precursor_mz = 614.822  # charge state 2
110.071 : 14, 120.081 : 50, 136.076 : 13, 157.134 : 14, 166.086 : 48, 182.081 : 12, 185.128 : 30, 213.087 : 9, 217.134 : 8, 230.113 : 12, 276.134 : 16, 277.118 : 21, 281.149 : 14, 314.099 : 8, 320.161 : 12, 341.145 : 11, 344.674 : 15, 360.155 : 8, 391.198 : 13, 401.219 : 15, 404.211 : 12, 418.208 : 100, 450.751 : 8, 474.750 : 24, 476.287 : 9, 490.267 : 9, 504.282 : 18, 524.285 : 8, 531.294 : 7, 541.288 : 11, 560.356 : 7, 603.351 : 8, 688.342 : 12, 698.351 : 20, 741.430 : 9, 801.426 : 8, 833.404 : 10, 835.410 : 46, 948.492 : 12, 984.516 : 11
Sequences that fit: {"FPDQPIHIVY": 0.99}
Modified residues: none
Elemental formula: C60H85N13O15
Monoisotopic mass: 1227.6288 Da
Share of listed intensity explained: 59%
Cleavages seen: 8 of 9
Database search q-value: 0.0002
Protein: [Pyruvate dehydrogenase (acetyl-transferring)] kinase isozyme 4, mitochondrial (PDK4, Q16654)
Species: Homo sapiens
Residues the ladder does not order: P5-I6
Peak annotations:
110.071 : 14 "H immonium", 120.081 : 50 "F immonium", 136.076 : 13 "Y immonium", 157.134 : 14 "unassigned", 166.086 : 48 "unassigned", 182.081 : 12 "y1", 185.128 : 30 "unassigned", 213.087 : 9 "int. PD", 217.134 : 8 "a2", 230.113 : 12 "unassigned", 276.134 : 16 "unassigned", 277.118 : 21 "unassigned", 281.149 : 14 "y2", 314.099 : 8 "unassigned", 320.161 : 12 "unassigned", 341.145 : 11 "int. PDQ", 344.674 : 15 "unassigned", 360.155 : 8 "b3", 391.198 : 13 "unassigned", 401.219 : 15 "unassigned", 404.211 : 12 "unassigned", 418.208 : 100 "b7(2+)", 450.751 : 8 "unassigned", 474.750 : 24 "b8(2+)", 476.287 : 9 "unassigned", 490.267 : 9 "unassigned", 504.282 : 18 "unassigned", 524.285 : 8 "b9(2+)", 531.294 : 7 "y4", 541.288 : 11 "y9(2+)", 560.356 : 7 "int. PIHIV", 603.351 : 8 "unassigned", 688.342 : 12 "int. PDQPIH", 698.351 : 20 "b6", 741.430 : 9 "y6", 801.426 : 8 "unassigned", 833.404 : 10 "unassigned", 835.410 : 46 "b7", 948.492 : 12 "b8", 984.516 : 11 "y8"

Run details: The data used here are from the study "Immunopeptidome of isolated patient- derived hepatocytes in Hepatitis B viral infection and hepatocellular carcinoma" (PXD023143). The sample was sourced from Homo sapiens. Experimental condition: extract: HLA-I bound peptides (immunoprecipitation). A protease was not used on the sample before the peptides were measured. Instrument = Orbitrap Fusion Lumos; fragmentation = HCD.